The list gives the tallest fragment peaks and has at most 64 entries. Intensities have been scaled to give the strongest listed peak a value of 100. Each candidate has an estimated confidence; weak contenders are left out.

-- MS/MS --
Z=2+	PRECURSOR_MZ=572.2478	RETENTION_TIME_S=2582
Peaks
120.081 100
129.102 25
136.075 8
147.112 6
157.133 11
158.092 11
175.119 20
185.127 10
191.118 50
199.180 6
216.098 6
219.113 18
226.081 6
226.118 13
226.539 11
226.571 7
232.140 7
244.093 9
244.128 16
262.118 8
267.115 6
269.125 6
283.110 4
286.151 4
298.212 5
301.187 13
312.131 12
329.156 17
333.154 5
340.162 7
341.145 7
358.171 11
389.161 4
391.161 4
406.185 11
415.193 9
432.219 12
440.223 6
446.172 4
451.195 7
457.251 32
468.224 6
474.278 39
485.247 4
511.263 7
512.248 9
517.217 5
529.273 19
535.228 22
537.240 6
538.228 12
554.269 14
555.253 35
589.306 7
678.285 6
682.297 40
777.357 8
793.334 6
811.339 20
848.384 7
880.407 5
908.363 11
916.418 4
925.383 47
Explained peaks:
- imm F, 120.08
- a2+, 191.12
- y7+, 925.38
- y5+, 682.30
- y4+, 535.23
- y1+, 175.12
- y6+, 811.34
- b2+, 219.11
- internal-FNEF, 538.23
- y1-NH3+, 158.09
- y3+, 406.19
- y7-NH3+, 908.36
- internal-NE, 244.09
- internal-FN, 262.12
- y6-H2O+, 793.33
- internal-NE-CO, 216.10
- internal-NE-H2O, 226.08
- b3+, 333.15
- y4-H2O+, 517.22
- internal-FNE, 391.16
- y3-NH3+, 389.16
Shortlist:
1. AFNEFEC[+57.0215]AR - 0.99
PTMs: carbamidomethylation on C7; Chemical formula: C49H70N14O16S; Protein match: Probable 2,3-bisphosphoglycerate-independent phosphoglycerate mutase (apgM, H9UC07); Protein positions: 368-376; Organism: Fervidobacterium pennivorans; Measured neutral mass: 1142.481 Da; Residues the ladder does not order: A1-F2, C7-A8

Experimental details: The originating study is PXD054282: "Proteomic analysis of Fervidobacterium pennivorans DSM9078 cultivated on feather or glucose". The material is from Fervidobacterium pennivorans DSM 9078. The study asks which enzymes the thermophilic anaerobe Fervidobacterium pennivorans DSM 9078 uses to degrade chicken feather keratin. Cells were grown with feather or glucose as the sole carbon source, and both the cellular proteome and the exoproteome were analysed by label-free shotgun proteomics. Conditions of this sample: strain: DSM 9078; genome: CP003260. Cleavage enzyme: trypsin. Mass spectrometer used: Orbitrap Exploris 480.